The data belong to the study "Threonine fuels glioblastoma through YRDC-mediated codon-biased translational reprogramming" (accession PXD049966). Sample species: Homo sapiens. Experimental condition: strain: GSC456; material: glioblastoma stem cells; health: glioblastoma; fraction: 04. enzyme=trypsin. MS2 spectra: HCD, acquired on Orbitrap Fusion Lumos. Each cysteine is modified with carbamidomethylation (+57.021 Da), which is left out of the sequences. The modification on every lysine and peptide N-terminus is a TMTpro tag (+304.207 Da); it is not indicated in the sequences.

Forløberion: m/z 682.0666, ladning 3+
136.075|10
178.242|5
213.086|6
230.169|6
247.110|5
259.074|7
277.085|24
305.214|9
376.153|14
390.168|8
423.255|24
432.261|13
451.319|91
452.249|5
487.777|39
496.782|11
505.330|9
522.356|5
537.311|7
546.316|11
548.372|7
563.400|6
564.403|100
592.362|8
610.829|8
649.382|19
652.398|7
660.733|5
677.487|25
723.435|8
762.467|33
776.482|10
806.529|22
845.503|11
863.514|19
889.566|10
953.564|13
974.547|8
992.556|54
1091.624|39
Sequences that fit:
#1 SLSGLTEVM[+15.9949]EILK - very strong, 99%
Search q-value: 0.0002
Stretches of unproven order: S1-L2
Matched peaks:
247.11	int. VM[+15.9949]
259.07	int. M[+15.9949]E-H2O
277.09	int. M[+15.9949]E
305.21	intact tag
376.15	int. EVM[+15.9949]
390.17	int. M[+15.9949]EI
451.32	y1
505.33	b2
564.40	y2
592.36	b3
649.38	b4
660.73	prec-CH4SO^3+
677.49	y3
762.47	b5
806.53	y4
845.50	b6-H2O
863.51	b6
889.57	y5-CH4SO
953.56	y5
974.55	b7-H2O
992.56	b7
1091.62	b8